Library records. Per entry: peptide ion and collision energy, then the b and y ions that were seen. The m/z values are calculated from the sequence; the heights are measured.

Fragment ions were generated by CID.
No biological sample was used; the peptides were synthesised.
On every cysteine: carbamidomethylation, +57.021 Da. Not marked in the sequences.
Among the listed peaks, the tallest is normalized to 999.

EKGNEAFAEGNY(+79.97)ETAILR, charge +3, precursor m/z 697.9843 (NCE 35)
1245.551   30 (y10), 1147.501   20 (b11), 1116.509   190 (y9),
1059.487   90 (y8), 1033.458   90 (b10), 981.951   50 (y17 2+),
976.437   380 (b9), 959.417   170 (b17 2+), 945.444   310 (y7),
917.904   150 (y16 2+), 902.875   170 (b16 2+), 889.393   100 (y15 2+),
847.394   390 (b8), 846.333   190 (b15 2+), 832.372   70 (y14 2+),
810.814   160 (b14 2+), 776.357   280 (b7), 767.851   220 (y13 2+),
760.290   250 (b13 2+), 732.332   519 (y12 2+), 702.414   140 (y6),
658.798   999 (y11 2+), 629.289   210 (b6), 623.279   609 (y10 2+),
574.254   200 (b11 2+), 573.372   400 (y5), 558.758   969 (y9 2+),
558.252   80 (b5), 530.247   270 (y8 2+), 517.233   130 (b10 2+),
488.722   100 (b9 2+), 473.226   70 (y7 2+), 472.324   370 (y4),
429.209   70 (b4), 424.201   50 (b8 2+), 401.287   260 (y3),
388.682   30 (b7 2+), 351.711   20 (y6 2+), 315.166   50 (b3),
288.203   280 (y2), 287.190   20 (y5 2+), 279.630   20 (b5 2+),
258.145   50 (b2), 215.108   10 (b4 2+)

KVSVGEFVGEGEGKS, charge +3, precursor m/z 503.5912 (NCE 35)
846.472   50 (b8), 762.363   10 (y8), 747.404   90 (b7),
702.362   999 (b14 2+), 690.836   20 (y14 2+), 663.294   190 (y7),
638.314   20 (b13 2+), 609.804   30 (b12 2+), 606.273   30 (y6),
600.335   40 (b6), 545.282   20 (b11 2+), 516.772   60 (b10 2+),
477.230   90 (y5), 455.219   20 (y9 2+), 452.250   40 (b9 2+),
423.740   200 (b8 2+), 420.209   10 (y4), 414.271   20 (b4),
381.685   30 (y8 2+), 374.205   30 (b7 2+), 332.151   40 (y7 2+),
291.166   20 (y3)

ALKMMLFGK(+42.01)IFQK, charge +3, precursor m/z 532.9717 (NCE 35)
1322.736   50 (b11), 1062.584   30 (b9), 909.519   110 (y7),
892.478   20 (b8), 835.457   160 (b7), 763.435   120 (y12 2+),
762.451   410 (y6), 725.901   999 (b12 2+), 706.893   300 (y11 2+),
705.429   100 (y5), 688.388   440 (b6), 661.872   210 (b11 2+),
642.846   30 (y10 2+), 588.338   190 (b10 2+), 577.326   20 (y9 2+),
575.304   300 (b5), 511.805   120 (y8 2+), 455.263   410 (y7 2+),
446.743   180 (b8 2+), 444.264   20 (b4), 422.240   230 (y3),
418.232   210 (b7 2+), 381.729   200 (y6 2+), 353.218   30 (y5 2+),
344.698   80 (b6 2+), 313.223   30 (b3), 275.171   70 (y2),
268.166   30 (y4 2+), 185.128   30 (b2)

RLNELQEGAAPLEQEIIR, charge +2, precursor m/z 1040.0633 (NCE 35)
1923.018   120 (y17), 1905.008   270 (b17), 1809.934   100 (y16),
1791.924   90 (b16), 1695.891   50 (y15), 1678.839   300 (b15),
1566.849   380 (y14), 1549.797   80 (b14), 1453.765   90 (y13),
1421.738   569 (b13), 1325.706   130 (y12), 1292.696   150 (b12),
1196.663   999 (y11), 1179.612   50 (b11), 1139.642   90 (y10),
1082.559   629 (b10), 1068.605   170 (y9), 1011.522   240 (b9),
997.568   390 (y8), 962.013   10 (y17 2+), 953.007   30 (b17 2+),
940.485   90 (b8), 905.471   20 (y16 2+), 900.515   20 (y7),
896.465   20 (b16 2+), 883.463   599 (b7), 848.449   10 (y15 2+),
839.923   50 (b15 2+), 787.431   50 (y6), 754.421   110 (b6),
711.373   20 (b13 2+), 658.388   380 (y5), 626.362   70 (b5),
598.835   30 (y11 2+), 530.330   30 (y4), 513.278   150 (b4),
401.287   100 (y3), 384.235   30 (b3)

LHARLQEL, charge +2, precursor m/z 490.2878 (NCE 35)
866.484   30 (y7), 848.474   40 (b7), 729.425   899 (y6),
719.431   210 (b6), 658.388   100 (y5), 591.373   60 (b5),
478.288   50 (b4), 433.746   999 (y7 2+), 424.741   979 (b7 2+),
389.203   20 (y3), 360.219   170 (b6 2+), 322.187   70 (b3),
261.145   20 (y2), 251.150   529 (b2)

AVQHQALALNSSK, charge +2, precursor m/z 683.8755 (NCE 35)
1220.638   40 (b12), 1196.638   60 (y11), 1133.606   60 (b11),
1068.580   589 (y10), 1046.574   120 (b10), 932.531   529 (b9),
931.521   709 (y9), 819.447   380 (b8), 803.462   999 (y8),
748.410   400 (b7), 732.425   410 (y7), 648.357   160 (y12 2+),
635.326   300 (b6), 619.341   609 (y6), 610.823   110 (b12 2+),
598.823   210 (y11 2+), 567.307   70 (b11 2+), 564.289   470 (b5),
548.304   340 (y5), 534.793   769 (y10 2+), 523.791   20 (b10 2+),
466.264   20 (y9 2+), 436.230   240 (b4), 435.220   280 (y4),
410.227   20 (b8 2+), 366.716   10 (y7 2+), 321.177   120 (y3),
299.171   60 (b3), 234.145   50 (y2)

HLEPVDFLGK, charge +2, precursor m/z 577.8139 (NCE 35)
1017.562   250 (y9), 1008.515   70 (b9), 951.493   180 (b8),
904.477   999 (y8), 838.409   80 (b7), 775.435   759 (y7),
691.341   330 (b6), 464.287   370 (y4), 388.221   20 (y7 2+),
380.193   160 (b3), 317.218   50 (y3), 251.150   549 (b2),
204.134   70 (y2)